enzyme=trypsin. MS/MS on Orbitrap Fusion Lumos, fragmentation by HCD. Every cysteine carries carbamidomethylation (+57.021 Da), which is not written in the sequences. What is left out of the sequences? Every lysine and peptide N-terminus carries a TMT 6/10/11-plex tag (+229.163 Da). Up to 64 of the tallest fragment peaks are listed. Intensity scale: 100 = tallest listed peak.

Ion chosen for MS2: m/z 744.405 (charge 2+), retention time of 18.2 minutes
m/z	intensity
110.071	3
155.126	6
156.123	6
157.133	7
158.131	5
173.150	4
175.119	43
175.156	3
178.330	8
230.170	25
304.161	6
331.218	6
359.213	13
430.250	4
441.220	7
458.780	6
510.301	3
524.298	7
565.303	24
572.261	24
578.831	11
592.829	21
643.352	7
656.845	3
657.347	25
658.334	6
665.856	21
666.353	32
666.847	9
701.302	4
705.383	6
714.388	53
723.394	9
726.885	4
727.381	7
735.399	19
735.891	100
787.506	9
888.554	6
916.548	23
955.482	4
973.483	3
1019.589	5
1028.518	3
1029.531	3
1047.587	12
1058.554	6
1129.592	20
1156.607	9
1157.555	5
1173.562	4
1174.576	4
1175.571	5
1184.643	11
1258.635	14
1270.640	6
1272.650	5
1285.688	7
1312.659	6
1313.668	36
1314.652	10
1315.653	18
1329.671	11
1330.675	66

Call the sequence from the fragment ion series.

The precursor m/z of 744.405 at charge 2+ translates to a neutral mass of 1486.795 Da.

The y ions, taken from the C-terminus, build up from water plus a proton (19.018):
y1 175.119: +156.101 = R
y2 304.161: +129.042 = E
y3 441.220: +137.059 = H
y4 572.261: +131.041 = M
y5 701.302: +129.041 = E
y6 1058.554: +357.252 = K(+229.16)
y7 1129.592: +71.038 = A
Last y ion to whole peptide (MH+): 358.21 = E with the terminal +229.16

b-ion series, N-terminus onward, starting at 1.007 (a proton):
b1 359.213: +358.206 = E with the terminal +229.16
b2 430.250: +71.037 = A
b3 787.506: +357.256 = K(+229.16)
b4 916.548: +129.042 = E
b5 1047.587: +131.039 = M
b6 1184.643: +137.056 = H
Remainder from the last b ion to MH+ minus water: 285.15 = a gap that fits E + R, or V + W (order open)

Matched to EAKEMHER, 1486.797 Da calc.

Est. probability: 99%
Ion assignments: 110.07 = immonium H, 175.12 = y1, 230.17 = whole tag, 304.16 = y2, 331.22 = a1, 359.21 = b1, 430.25 = b2, 441.22 = y3, 458.78 = b4++, 524.30 = b5++, 565.30 = y7++, 572.26 = y4, 592.83 = b6++, 657.35 = b7++, 701.30 = y5, 735.40 = parent-H2O++, 735.89 = parent-NH3++, 787.51 = b3, 888.55 = a4, 916.55 = b4, 1019.59 = a5, 1047.59 = b5, 1058.55 = y6, 1129.59 = y7, 1184.64 = b6